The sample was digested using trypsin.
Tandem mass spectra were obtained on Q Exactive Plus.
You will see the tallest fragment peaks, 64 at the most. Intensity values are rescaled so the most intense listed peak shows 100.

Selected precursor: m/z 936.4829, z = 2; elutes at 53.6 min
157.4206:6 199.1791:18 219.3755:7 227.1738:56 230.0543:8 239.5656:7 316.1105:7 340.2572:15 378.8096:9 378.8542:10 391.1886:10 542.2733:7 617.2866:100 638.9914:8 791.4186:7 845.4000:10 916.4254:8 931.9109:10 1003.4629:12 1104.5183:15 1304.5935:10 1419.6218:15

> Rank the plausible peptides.
LLILDEATSALDPESER, probability 0.99

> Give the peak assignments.
y3 +SER = 391.1886, y5 +PE = 617.2866, y7 +LD = 845.4000, y8 +A = 916.4254, y9 +S = 1003.4629, y10 +T = 1104.5183, y12 +EA = 1304.5935, y13 +D = 1419.6218, b2 +LL = 227.1738, b3 +I = 340.2572, a2 = 199.1791, int DEA = 316.1105

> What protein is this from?
ATP-binding cassette transporter ABC.B1 (TGGT1_260310, A0A125YUY7), residues 1254 to 1270.

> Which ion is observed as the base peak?
The annotation at m/z 617.2866 is y5, which stands for the last 5 residues (PESER), charge 1+.

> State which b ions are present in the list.
b2 and b3.

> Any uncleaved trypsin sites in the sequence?
It has none.